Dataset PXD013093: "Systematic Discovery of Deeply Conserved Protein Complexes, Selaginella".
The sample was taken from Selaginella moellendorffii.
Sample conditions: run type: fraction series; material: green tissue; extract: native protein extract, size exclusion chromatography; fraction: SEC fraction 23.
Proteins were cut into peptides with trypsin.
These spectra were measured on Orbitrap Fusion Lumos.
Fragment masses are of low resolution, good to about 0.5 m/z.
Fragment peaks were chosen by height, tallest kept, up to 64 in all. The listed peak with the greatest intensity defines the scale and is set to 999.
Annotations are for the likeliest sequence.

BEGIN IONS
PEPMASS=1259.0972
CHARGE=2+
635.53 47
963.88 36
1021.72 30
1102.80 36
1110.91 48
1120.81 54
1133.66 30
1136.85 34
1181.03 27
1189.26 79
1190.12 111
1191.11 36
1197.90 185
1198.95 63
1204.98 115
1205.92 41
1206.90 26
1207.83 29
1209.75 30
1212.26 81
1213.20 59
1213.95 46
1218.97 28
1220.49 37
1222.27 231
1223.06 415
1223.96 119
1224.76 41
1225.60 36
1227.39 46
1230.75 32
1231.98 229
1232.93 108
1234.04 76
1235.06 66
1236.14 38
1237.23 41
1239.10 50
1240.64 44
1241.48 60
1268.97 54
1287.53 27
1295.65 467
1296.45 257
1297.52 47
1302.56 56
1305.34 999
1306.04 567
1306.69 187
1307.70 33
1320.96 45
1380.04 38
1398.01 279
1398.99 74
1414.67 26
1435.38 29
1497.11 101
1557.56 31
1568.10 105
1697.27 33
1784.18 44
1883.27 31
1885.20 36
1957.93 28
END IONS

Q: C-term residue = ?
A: Arginine, R.

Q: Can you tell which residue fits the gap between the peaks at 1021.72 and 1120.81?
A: The observed gap, 99.09, agrees with the residue mass of valine (V), 99.07.

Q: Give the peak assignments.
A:
635.53: y5
963.88: y8
1110.91: y9
1197.90: y10
1268.97: y11
1398.01: y12
1497.11: y13
1568.10: y14
1697.27: y15
1784.18: y16
1885.20: y17
1021.72: b10
1120.81: b11
1320.96: b13
1883.27: b18
1102.80: b11-H2O
1231.98: b12-H2O
1198.95: y10+i
1232.93: b12-H2O+i
1398.99: y12+i

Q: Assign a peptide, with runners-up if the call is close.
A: LADEGFTSEAVEASM[+15.9949]NTIEFALR
Match confidence: very strong

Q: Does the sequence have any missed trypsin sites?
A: None present.

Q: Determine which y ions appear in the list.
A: y5, y8, y9, y10, y11, y12, y13, y14, y15, y16 and y17.

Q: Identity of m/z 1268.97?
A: m/z 1268.97 is y11: the last 11 residues (ASMNTIEFALR), charge 1+.